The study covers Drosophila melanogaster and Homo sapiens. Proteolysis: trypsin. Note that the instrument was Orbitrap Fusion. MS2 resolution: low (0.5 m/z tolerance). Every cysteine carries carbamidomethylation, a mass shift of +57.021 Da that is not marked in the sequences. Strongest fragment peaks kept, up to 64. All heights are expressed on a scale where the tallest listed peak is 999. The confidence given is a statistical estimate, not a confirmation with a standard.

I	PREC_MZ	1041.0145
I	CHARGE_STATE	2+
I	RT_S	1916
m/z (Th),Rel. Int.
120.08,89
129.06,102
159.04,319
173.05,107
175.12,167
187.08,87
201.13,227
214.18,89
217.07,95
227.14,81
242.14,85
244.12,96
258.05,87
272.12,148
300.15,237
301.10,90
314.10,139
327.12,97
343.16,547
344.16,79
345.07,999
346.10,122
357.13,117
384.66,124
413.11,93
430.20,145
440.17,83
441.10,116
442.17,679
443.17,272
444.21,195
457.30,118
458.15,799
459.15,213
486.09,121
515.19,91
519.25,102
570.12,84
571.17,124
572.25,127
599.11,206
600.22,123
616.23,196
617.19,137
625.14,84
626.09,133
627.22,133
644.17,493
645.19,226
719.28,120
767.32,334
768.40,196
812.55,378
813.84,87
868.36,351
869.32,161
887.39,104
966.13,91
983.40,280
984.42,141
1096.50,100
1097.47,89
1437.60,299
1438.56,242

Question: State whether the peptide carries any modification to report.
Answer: No, there is none to report.

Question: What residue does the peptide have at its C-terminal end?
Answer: Arginine, i.e. R.

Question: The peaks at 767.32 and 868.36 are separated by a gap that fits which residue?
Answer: The gap amounts to 101.04; the matching residue is threonine (T) at residue mass 101.05.

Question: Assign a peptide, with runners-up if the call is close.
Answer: TDQLWPDEIDTPLDVPAR
Probability: 99%

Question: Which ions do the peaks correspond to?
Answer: b3 (345.07) | b4 (458.15) | y4 (442.17) | y3 (343.16) | b5 (644.17) | y14++ (812.55) | y8 (868.36) | y7 (767.32) | immonium W (159.04) | y13 (1437.60) | y9 (983.40) | y4 M+1 (443.17) | y13 M+1 (1438.56) | b5 M+1 (645.19) | b4 M+1 (459.15) | a5 (616.23) | y7 M+1 (768.40) | y1 (175.12) | y8 M+1 (869.32) | a4 (430.20) | y9 M+1 (984.42) | y13++ (719.28) | b4-NH3 (441.10) | y10 (1096.50) | b3-H2O (327.12) | b2 (217.07) | b4-H2O (440.17)